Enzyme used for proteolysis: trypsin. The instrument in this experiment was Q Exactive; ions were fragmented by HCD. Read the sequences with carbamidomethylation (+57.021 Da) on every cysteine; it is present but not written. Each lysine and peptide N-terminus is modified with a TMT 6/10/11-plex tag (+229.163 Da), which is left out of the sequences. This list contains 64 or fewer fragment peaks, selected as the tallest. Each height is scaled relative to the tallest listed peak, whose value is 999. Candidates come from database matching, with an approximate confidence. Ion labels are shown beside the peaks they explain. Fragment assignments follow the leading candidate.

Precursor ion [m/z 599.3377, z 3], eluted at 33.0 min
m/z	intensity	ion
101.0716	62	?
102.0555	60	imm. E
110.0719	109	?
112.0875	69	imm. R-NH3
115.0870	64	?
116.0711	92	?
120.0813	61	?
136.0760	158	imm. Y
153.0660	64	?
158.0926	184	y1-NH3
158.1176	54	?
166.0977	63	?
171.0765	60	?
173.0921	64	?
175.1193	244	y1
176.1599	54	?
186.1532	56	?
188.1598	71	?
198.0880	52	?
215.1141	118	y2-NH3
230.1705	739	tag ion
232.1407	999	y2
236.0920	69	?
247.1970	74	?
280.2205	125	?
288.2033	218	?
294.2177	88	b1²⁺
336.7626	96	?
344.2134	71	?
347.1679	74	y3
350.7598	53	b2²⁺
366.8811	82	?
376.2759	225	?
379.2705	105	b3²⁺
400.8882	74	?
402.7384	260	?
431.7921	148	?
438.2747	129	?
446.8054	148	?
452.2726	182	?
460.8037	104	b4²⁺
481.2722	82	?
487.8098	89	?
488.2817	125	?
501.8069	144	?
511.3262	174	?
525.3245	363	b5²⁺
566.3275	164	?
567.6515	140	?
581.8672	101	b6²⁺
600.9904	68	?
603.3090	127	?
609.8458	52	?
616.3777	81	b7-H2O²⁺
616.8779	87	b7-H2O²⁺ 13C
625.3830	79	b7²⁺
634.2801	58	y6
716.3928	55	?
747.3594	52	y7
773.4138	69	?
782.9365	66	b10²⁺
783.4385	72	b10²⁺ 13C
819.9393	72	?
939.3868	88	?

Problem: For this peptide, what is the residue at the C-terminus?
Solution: Arginine, written R.

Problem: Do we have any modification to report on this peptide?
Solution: No.

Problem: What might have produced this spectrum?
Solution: KLGYEISAEDGR
Estimated confidence: 0.99

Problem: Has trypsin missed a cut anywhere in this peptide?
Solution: Missed cleavages: 1; C-terminal to K1.

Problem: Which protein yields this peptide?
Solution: Tensin-2 (Tns2, Q8CGB6), residues 843 to 854.

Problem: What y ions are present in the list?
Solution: y1, y2, y3, y6 and y7.